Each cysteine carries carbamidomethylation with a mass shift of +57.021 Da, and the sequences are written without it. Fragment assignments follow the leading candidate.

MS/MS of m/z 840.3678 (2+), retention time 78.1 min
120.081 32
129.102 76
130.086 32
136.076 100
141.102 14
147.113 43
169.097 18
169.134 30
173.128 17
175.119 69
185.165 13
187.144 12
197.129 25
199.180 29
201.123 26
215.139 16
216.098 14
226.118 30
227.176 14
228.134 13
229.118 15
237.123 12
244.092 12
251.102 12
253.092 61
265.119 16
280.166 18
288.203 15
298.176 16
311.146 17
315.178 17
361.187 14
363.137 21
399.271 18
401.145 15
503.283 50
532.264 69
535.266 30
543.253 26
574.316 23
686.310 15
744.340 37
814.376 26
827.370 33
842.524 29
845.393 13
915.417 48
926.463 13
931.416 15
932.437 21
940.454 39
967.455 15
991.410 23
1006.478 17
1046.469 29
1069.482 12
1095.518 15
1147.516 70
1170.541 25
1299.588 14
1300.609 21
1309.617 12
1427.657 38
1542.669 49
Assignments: 136.076 [Y immonium]; 175.119 [y1]; 253.092 [b2]; 363.137 [b3-H2O]; 535.266 [y4]; 827.370 [y6]; 940.454 [y7]; 1170.541 [y9]; 1299.588 [y10]; 1427.657 [y11]; 1542.669 [y12]
Candidates:
  HDQETELYESLCR | 0.99
Modifications: only the fixed ones
Backbone bonds with an ion: 8 of 12
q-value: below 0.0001
Observed mass: 1678.721 Da
Order taken from the database: T5-E6, Y8-E9, S10-C12

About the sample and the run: Sampled organism(s): Schistosoma mansoni. Experimental condition: material: male posterior third (back end); time: adult, 45 days after mouse infection; sex: male. Proteins were digested with trypsin.